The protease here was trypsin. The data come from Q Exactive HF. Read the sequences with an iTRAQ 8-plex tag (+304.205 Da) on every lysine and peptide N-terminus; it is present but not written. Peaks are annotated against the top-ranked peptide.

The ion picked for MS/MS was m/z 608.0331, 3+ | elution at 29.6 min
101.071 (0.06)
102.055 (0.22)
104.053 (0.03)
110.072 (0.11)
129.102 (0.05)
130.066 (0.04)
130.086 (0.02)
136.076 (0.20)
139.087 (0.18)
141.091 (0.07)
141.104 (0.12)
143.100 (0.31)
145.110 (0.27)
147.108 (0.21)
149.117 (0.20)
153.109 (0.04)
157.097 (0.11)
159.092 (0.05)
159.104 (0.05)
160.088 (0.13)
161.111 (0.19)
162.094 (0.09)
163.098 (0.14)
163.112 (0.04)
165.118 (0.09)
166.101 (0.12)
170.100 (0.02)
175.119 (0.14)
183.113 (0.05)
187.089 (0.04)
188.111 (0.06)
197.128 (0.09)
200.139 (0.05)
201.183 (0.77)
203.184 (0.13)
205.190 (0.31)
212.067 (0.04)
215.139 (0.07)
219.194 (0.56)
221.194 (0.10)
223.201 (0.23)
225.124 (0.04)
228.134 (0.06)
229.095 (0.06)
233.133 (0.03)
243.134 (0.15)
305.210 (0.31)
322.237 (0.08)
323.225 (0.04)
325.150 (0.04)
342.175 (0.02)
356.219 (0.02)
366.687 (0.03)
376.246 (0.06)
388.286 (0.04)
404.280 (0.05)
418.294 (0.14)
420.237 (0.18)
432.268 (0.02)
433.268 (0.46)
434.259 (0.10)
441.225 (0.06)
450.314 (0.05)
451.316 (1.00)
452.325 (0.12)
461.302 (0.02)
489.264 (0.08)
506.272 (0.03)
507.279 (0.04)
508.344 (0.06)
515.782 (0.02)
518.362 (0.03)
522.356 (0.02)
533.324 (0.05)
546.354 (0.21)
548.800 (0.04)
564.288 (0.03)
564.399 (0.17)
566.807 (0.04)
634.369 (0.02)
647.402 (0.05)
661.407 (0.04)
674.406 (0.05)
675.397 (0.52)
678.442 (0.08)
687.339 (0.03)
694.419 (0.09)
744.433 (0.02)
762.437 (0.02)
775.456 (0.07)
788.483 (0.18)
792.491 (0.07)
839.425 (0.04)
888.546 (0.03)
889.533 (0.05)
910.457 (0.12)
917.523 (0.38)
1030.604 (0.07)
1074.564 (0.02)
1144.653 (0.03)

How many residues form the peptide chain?
Length: 10 residues.

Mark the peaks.
  451.316 y1 +K
  564.399 y2 +L
  678.442 y3 +N
  792.491 y4 +N
  433.268 b1 +Q
  546.354 b2 +L
  675.397 b3 +E
  788.483 b4 +L
  917.523 b5 +E
  1030.604 b6 +L
  1144.653 b7 +N
  661.407 y3-NH3
  775.456 y4-NH3
  888.546 y5-NH3
  518.362 a2
  647.402 a3
  889.533 a5
  342.175 int(LNN)
  356.219 int(LEL)
  101.071 Q immonium
  102.055 E immonium
  305.210 whole tag

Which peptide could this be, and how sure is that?
QLELELNNLK (prob. 99%)

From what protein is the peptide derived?
Coronin (A0A3Q1FNE5), residues 401 to 410.